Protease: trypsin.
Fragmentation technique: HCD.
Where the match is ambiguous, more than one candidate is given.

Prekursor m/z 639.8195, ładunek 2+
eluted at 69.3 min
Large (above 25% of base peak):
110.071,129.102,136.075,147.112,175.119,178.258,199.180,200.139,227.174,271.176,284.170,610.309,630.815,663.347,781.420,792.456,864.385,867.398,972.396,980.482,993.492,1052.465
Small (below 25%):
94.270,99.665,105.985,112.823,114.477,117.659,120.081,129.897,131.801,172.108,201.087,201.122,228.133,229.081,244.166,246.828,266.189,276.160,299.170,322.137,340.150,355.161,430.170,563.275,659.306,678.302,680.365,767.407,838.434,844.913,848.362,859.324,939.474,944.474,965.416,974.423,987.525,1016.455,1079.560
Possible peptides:
1. LISTWDQNSSK - 99%
PTMs: none
Molecular formula: C55H87N15O20
Precursor error: -0.6 ppm
Share of listed intensity explained: 29%
Backbone bonds with an ion: 6 of 10
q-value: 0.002
Observed mass: 1277.624 Da
Residues whose order the peaks leave open: Q7-S10
Annotated peaks:
ion	m/z
y1-H2O	129.102
y1	147.112
a2	199.180
b2	227.174
internal WDQ	430.170
y5	563.275
prec-H2O++	630.815
y6	678.302
y7	864.385
y8	965.416
y9	1052.465